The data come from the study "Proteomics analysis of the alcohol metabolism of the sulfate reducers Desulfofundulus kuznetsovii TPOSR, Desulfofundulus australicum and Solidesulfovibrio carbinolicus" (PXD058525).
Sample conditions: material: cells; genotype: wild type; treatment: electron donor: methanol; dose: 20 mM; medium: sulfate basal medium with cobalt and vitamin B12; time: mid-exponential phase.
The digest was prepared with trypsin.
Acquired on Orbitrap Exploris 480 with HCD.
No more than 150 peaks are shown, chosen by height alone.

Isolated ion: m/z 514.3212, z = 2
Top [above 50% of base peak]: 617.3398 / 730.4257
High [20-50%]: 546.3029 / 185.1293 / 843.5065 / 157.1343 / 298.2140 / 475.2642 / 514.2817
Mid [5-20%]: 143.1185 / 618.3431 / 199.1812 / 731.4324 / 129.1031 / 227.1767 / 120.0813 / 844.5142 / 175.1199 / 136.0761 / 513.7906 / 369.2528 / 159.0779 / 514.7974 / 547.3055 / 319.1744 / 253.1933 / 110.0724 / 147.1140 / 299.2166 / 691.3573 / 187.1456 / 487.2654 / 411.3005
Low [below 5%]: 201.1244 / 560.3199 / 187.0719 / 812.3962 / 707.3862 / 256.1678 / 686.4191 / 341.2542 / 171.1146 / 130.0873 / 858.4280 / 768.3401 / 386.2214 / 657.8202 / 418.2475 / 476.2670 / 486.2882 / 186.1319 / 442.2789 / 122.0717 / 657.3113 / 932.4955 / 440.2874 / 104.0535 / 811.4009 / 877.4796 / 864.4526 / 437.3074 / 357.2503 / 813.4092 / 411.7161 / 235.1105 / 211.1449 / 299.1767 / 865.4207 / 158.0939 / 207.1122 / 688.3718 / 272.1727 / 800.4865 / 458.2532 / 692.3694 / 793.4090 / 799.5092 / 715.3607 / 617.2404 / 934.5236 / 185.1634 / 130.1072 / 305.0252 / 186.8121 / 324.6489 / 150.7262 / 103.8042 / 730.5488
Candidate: AIILAAGVGSR
Probability: 99%
PTMs: none
Elemental formula: C45H82N14O13
Precursor mass error: +9.0 ppm
Backbone bonds with an ion: 8 of 10
From protein: UDP-N-acetylglucosamine pyrophosphorylase (C3Y92_20495, A0A4P6HQQ7)
Position in protein: 3-13
Peak assignments: y1 175.1199 | y3 319.1744 | y4 418.2475 | y5 475.2642 | y6 546.3029 | y7 617.3398 | y8 730.4257 | y9 843.5065 | b2 185.1293 | b3 298.2140 | b4 411.3005 | y1-NH3 158.0939 | a2 157.1343 | internal II-CO 199.1812 | internal II 227.1767 | internal LAA 256.1678 | internal ILAA 369.2528 | b2 isotope 186.1319 | b3 isotope 299.2166 | y5 isotope 476.2670 | y6 isotope 547.3055 | y7 isotope 618.3431 | y8 isotope 731.4324 | y9 isotope 844.5142